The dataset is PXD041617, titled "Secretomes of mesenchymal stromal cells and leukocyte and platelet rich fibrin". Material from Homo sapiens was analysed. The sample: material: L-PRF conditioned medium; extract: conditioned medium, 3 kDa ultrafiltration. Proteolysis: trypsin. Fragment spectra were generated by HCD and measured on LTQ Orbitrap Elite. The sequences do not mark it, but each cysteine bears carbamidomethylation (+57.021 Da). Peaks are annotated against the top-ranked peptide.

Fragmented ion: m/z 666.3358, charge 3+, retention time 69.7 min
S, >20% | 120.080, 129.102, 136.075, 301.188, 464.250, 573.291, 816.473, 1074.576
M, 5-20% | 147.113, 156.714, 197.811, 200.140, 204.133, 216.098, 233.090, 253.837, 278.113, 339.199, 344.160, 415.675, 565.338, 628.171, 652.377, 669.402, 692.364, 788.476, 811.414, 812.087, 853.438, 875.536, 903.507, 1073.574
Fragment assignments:
y1	147.113
y2	204.133
y3	301.188
y4	464.250
y6	692.364
b6	669.402
b7	816.473
b8	903.507
y1-H2O	129.102
b5-NH3	565.338
b6-NH3	652.377
a7	788.476
SQ internal	216.098
immonium F	120.080
immonium Y	136.075
Sequences that fit:
1. QLRIASFSQNCDIYPGK, 99%
Modifications: only the fixed ones
Molecular formula: C87H137N25O27S
Theoretical neutral mass: 1995.9836 Da
Error: +1.0 ppm
Explained intensity: 64%
Bond coverage: 8 of 16
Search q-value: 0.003
Protein: Kininogen-1 (KNG1, P01042)
Position in protein: 238-254
Observed mass: 1995.986 Da
Residues the ladder does not order: Q1-S6, Q9-C11, D12-I13